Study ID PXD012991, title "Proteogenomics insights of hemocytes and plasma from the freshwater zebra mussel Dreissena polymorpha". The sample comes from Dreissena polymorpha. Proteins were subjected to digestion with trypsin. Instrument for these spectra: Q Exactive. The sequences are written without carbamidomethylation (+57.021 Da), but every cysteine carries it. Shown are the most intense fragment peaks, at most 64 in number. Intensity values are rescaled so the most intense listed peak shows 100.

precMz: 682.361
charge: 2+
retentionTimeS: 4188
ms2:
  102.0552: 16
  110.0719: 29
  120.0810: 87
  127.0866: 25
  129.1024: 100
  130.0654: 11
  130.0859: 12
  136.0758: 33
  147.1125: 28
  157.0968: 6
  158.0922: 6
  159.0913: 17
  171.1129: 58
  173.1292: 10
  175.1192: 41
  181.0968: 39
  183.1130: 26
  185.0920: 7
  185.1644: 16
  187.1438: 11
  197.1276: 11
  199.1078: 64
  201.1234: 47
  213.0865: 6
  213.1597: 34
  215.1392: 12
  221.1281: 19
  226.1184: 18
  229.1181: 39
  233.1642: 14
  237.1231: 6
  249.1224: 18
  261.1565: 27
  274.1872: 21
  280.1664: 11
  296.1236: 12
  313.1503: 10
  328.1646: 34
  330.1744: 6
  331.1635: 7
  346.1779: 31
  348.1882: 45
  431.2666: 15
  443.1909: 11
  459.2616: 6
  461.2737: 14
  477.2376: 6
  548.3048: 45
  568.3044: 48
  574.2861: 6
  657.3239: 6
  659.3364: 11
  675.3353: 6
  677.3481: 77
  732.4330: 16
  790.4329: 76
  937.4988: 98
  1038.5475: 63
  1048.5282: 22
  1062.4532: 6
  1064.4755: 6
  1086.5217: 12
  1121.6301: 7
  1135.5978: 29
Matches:
1. IDPTFIESISNK | high, 99%
Mods: none | Calculated mass: 1362.7031 Da | Backbone bonds with an ion: 10 of 11 | Protein: Novel STAND NTPase 3 domain-containing protein (DPMN_129878, A0A9D4K0Y2) | Organism: Dreissena polymorpha | Measured neutral mass: 1362.707 Da | Specificity: one end was not made by the enzyme | Stretches of unproven order: I1-D2
Explained peaks:
imm(E)	102.0552
imm(F)	120.0810
y1-H2O	129.1024
y1-NH3	130.0859
y1	147.1125
internal PT-CO	171.1129
internal PT-H2O	181.0968
internal DP-CO	185.0920
internal PT	199.1078
a2	201.1234
internal DP	213.0865
internal TF-CO	221.1281
b2	229.1181
internal TF	249.1224
y2	261.1565
internal PTF-H2O	328.1646
y3-H2O	330.1744
y3-NH3	331.1635
internal PTF	346.1779
y3	348.1882
internal PTFI	459.2616
y4	461.2737
internal FIES	477.2376
y5	548.3048
y10++	568.3044
b5	574.2861
y6-H2O	659.3364
internal PTFIES	675.3353
y6	677.3481
y7	790.4329
y8	937.4988
y9	1038.5475
y10	1135.5978